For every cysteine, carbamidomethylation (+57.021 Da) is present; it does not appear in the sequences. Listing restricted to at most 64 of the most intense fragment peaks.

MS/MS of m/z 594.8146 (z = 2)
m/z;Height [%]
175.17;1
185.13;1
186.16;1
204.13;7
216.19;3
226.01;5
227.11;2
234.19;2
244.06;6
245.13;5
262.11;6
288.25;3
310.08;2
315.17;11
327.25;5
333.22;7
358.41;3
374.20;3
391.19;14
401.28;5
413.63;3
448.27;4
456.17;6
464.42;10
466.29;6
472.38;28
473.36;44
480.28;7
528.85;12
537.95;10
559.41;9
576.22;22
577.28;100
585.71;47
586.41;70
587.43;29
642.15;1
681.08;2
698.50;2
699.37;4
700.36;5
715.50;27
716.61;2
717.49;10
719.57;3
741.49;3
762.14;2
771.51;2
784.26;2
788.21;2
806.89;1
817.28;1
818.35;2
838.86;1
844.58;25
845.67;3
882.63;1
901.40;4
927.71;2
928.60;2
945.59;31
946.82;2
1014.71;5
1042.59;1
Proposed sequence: NETEKDALIR
ID confidence: confident
Other contenders: none
Precursor mass error: +0.0 ppm
Explained intensity: 51%
Bond coverage: 9 of 9
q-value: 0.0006
Residues the ladder does not order: none
Peak assignments: 585.71 [parent-H2O^2+], 473.36 [y8^2+], 945.59 [y8], 587.43 [y5], 472.38 [y4], 715.50 [y6], 844.58 [y7], 528.85 [y9-H2O^2+], 537.95 [y9^2+], 717.49 [b6], 464.42 [y8-H2O^2+], 244.06 [b2], 456.17 [b4-H2O], 327.25 [b3-H2O], 401.28 [y3], 1014.71 [b9], 700.36 [b6-NH3], 901.40 [b8], 699.37 [b6-H2O], 358.41 [y6^2+], 845.67 [y7 13C], 216.19 [a2], 288.25 [y2], 927.71 [y8-H2O], 716.61 [y6 13C], 698.50 [y6-NH3], 175.17 [y1]

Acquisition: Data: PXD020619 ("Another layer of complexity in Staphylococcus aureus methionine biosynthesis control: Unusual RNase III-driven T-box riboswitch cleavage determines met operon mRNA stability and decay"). Taxonomy: Staphylococcus aureus subsp. aureus str. Newman. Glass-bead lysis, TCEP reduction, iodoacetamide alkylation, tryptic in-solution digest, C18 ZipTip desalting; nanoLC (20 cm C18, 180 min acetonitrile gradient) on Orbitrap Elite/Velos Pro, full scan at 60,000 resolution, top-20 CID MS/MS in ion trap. The sample: strain: Newman; material: cells; medium: chemically defined medium without methionine; treatment: methionine addition after methionine deprivation; dose: 10 mM methionine. Protease for the digest: trypsin. Expect fragment mass errors of up to 0.5 m/z.